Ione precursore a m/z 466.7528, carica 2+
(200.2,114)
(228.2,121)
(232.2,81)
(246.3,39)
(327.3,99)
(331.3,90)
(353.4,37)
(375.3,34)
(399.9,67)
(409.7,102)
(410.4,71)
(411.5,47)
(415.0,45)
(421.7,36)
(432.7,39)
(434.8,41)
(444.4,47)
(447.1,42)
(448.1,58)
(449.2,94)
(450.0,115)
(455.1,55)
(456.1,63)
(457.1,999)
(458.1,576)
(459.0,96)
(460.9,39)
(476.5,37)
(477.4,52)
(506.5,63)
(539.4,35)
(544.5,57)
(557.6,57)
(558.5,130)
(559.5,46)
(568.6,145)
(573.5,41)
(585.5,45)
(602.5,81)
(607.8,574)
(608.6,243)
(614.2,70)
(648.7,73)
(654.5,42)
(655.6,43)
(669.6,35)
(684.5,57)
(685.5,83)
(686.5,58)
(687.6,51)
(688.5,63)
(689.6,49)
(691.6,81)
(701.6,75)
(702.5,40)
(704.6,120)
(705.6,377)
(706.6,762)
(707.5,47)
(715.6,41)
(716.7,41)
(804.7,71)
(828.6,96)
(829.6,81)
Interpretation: NLM[+15.9949]NLVGR
Confidence: very strong, 99%
Modified residues: oxidation on M3; Elemental formula: C38H69N13O12S; Neutral mass: 931.491 Da
Fragment assignments:
705.6: y6
558.5: y5
228.2: b2
200.2: a2
331.3: y3
232.2: y2
602.5: b5
701.6: b6
688.5: y6-NH3
684.5: b6-NH3
444.4: y4
559.5: y5 M+1
585.5: b5-NH3
702.5: b6 M+1
375.3: b3

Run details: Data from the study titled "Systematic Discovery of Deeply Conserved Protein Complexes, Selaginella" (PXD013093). Taxonomy: Selaginella moellendorffii. The sample: run type: fraction series; material: green tissue; extract: native protein extract, size exclusion chromatography; fraction: SEC fraction 20. Protease used: trypsin. Measurements were performed with Orbitrap Fusion Lumos as the instrument. MS2 resolution: low (0.5 m/z tolerance).